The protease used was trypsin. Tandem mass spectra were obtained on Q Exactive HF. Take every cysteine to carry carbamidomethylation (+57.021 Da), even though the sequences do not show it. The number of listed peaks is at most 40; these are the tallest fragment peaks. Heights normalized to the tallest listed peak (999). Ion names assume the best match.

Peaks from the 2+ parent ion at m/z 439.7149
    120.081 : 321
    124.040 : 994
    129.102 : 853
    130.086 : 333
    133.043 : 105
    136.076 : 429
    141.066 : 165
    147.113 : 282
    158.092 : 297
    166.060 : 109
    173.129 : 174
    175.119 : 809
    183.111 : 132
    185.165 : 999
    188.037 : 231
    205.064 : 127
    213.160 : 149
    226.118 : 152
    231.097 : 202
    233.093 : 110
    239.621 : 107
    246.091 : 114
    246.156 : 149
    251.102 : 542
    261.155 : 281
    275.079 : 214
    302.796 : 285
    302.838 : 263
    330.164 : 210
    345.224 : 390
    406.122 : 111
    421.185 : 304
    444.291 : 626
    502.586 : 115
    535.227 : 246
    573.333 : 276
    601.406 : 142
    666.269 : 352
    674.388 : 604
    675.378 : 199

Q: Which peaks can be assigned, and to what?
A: 147.113 is y1; 261.155 is y2; 421.185 is y3; 535.227 is y4; 666.269 is y5; 213.160 is b2; 129.102 is y1-H2O; 130.086 is y1-NH3; 185.165 is a2; 406.122 is internal MNC; 133.043 is Imm-C(cam)

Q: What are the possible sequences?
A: LVMNCNK (very strong)

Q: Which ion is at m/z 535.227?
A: m/z 535.227 is assigned as y4, that is, the last 4 residues (NCNK), charge 1+.

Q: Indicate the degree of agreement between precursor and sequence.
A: The computed m/z is 439.7148; the error is therefore +0.3 ppm.

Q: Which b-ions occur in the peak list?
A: b2.

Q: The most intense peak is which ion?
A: The peak at m/z 185.165 comes from a2, that is, the first 2 residues (LV), charge 1+, minus CO.